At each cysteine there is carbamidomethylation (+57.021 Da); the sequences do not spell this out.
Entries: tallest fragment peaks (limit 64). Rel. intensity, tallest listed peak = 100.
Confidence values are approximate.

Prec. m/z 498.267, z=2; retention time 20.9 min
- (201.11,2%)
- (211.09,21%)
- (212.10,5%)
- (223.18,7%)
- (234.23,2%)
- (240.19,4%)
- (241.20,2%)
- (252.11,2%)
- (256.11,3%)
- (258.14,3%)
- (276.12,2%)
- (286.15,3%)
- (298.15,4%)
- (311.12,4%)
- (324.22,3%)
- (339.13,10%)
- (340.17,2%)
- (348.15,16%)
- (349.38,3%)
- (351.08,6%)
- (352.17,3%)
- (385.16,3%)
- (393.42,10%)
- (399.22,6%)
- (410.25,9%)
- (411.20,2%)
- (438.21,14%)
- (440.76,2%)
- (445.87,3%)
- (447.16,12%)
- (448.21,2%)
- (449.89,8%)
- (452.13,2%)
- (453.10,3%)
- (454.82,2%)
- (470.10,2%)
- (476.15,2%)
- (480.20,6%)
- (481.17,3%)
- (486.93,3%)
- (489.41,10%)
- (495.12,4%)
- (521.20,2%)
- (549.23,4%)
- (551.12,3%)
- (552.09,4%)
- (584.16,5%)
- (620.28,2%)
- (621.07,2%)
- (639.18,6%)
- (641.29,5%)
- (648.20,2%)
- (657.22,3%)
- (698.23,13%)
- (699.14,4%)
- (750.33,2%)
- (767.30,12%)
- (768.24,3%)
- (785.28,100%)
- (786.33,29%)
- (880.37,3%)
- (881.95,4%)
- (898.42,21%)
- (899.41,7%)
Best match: PISGGHVGGSK - secure, 99%
PTMs: none
Monoisotopic mass: 994.5196 Da
Explained intensity: 62%
Cleavages seen: 7 of 10
From protein: Aerobic glycerol-3-phosphate dehydrogenase (glpD, P18158)
Location: 412-422
Species: Bacillus subtilis
Measured neutral mass: 994.519 Da
Stretches of unproven order: G5-H6, S10-K11
Fragment matches: [(785.28, "y9"), (786.33, "y9+i"), (211.09, "b2"), (898.42, "y10"), (348.15, "y4"), (698.23, "y8"), (447.16, "y5"), (767.30, "y9-H2O"), (393.42, "y9²⁺"), (489.41, "parent-H2O²⁺"), (899.41, "y10+i"), (641.29, "y7"), (549.23, "b6"), (298.15, "b3"), (699.14, "y8+i"), (880.37, "y10-H2O"), (448.21, "y5+i"), (234.23, "y2"), (521.20, "a6"), (620.28, "a7"), (648.20, "b7")]

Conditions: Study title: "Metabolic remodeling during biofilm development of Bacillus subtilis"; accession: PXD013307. In terms of species, the sample is from Bacillus subtilis subsp. subtilis NCIB 3610 = ATCC 6051 = DSM 10. Conditions of this sample: strain: NCIB 3610; material: pellicle biofilm cells; time: 32 h. The digesting enzyme was trypsin. Peptides were fragmented with HCD. Fragment masses are of low resolution, good to about 0.5 m/z.